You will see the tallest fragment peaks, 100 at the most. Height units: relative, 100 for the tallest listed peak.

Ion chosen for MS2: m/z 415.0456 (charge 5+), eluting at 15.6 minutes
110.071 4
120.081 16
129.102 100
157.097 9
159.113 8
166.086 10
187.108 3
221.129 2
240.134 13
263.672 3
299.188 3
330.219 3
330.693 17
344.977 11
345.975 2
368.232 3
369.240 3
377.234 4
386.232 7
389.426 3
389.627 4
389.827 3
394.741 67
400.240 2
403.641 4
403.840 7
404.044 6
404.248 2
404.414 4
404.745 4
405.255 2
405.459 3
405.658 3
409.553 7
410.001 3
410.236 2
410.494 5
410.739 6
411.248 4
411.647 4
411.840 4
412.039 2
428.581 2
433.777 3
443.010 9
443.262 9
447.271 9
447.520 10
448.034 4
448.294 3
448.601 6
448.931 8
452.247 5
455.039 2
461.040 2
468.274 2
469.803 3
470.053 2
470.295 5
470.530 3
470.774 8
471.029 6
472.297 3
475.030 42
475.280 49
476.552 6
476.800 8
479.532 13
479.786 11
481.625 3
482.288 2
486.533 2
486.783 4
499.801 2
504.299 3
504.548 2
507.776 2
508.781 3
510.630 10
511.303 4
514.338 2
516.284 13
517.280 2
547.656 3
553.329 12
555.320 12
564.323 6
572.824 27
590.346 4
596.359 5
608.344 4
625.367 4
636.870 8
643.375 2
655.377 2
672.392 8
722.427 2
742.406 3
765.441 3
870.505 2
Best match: GVEKKSVAKLQDERTVRK (0.99)
PTMs: none | Elemental formula: C88H159N29O28 | Error: +0.3 ppm | Precursor neutral mass: 2070.192 Da | Order taken from the database: E3-K4, Q11-D12, R14-K18
Peak labels: 129.10 is a2, 394.74 is y6²⁺, 572.82 is y9²⁺, 516.28 is y8²⁺, 553.33 is y14³⁺, 510.63 is y13³⁺, 157.10 is b2, 672.39 is y11²⁺, 636.87 is y10²⁺, 403.84 is y17⁵⁺+i, 386.23 is y6-NH3²⁺, 404.04 is y17⁵⁺+2i, 448.60 is y11³⁺, 403.64 is y17⁵⁺, 765.44 is y13²⁺, 481.63 is y12³⁺, 330.22 is y5²⁺, 507.78 is y8-NH3²⁺, 428.58 is b12³⁺, 400.24 is b8²⁺, 404.25 is y17⁵⁺+3i

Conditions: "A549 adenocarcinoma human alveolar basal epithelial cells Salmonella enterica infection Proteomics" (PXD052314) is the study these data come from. Species listed for the study: Escherichia coli and Homo sapiens. Conditions of this sample: strain: A549; material: cells. Keep in mind that nobody digested this sample with a protease before measuring it. The spectra come from Orbitrap Exploris 480, and fragmentation was by HCD.